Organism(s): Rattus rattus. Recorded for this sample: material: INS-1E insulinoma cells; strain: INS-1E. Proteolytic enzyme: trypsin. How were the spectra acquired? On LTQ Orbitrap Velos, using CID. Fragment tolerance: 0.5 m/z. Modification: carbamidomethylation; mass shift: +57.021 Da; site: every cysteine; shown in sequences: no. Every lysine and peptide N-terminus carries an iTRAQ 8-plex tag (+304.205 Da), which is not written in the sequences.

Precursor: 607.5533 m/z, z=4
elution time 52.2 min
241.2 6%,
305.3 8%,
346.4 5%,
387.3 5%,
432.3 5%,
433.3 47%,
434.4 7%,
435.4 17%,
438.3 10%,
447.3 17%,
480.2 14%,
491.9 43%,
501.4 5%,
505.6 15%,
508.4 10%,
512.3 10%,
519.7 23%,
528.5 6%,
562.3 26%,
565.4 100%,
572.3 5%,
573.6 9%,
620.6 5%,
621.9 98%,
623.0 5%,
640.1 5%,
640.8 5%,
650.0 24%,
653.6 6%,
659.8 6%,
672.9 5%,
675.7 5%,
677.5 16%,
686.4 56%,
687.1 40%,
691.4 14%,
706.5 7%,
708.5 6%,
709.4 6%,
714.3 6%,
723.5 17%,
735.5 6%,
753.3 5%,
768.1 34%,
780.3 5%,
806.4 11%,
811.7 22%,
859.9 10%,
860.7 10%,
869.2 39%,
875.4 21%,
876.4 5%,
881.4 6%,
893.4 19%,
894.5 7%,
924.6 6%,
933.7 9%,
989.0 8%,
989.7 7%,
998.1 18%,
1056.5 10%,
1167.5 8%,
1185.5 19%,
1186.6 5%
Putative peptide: QEEDSYEIFICHANVIR (99%)
Mods: only the fixed ones
Chemical formula: C99[13C]7H163N28[15N]O34S
Precursor error: -0.1 ppm
Share of listed intensity explained: 75%
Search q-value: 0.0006
Source protein: Serine/threonine-protein phosphatase PGAM5, mitochondrial (Pgam5, Q562B5)
Position in protein: 218-234
Measured neutral mass: 2426.184 Da
Matched peaks:
241.2 6% [?],
305.3 8% [?],
346.4 5% [?],
387.3 5% [y3],
432.3 5% [?],
433.3 47% [b1],
434.4 7% [b1 M+1],
435.4 17% [y7++],
438.3 10% [?],
447.3 17% [b5++],
480.2 14% [?],
491.9 43% [y8++],
501.4 5% [y4],
505.6 15% [?],
508.4 10% [?],
512.3 10% [y12+++],
519.7 23% [?],
528.5 6% [?],
562.3 26% [b2],
565.4 100% [y9++],
572.3 5% [y5],
573.6 9% [?],
620.6 5% [?],
621.9 98% [y10++],
623.0 5% [?],
640.1 5% [?],
640.8 5% [b8-H2O++],
650.0 24% [b8++],
653.6 6% [?],
659.8 6% [?],
672.9 5% [?],
675.7 5% [?],
677.5 16% [y11-H2O++],
686.4 56% [y11++],
687.1 40% [?],
691.4 14% [b3 or y6-H2O],
706.5 7% [?],
708.5 6% [?],
709.4 6% [?],
714.3 6% [b9-H2O++],
723.5 17% [b9++],
735.5 6% [?],
753.3 5% [?],
768.1 34% [y12++],
780.3 5% [?],
806.4 11% [b4],
811.7 22% [y13++],
859.9 10% [b11++ or y14-H2O++],
860.7 10% [?],
869.2 39% [y14++],
875.4 21% [b5-H2O],
876.4 5% [?],
881.4 6% [?],
893.4 19% [b5],
894.5 7% [b5 M+1],
924.6 6% [y15-H2O++],
933.7 9% [y15++],
989.0 8% [y16-H2O++],
989.7 7% [?],
998.1 18% [y16++],
1056.5 10% [b6],
1167.5 8% [b7-H2O],
1185.5 19% [b7],
1186.6 5% [b7 M+1]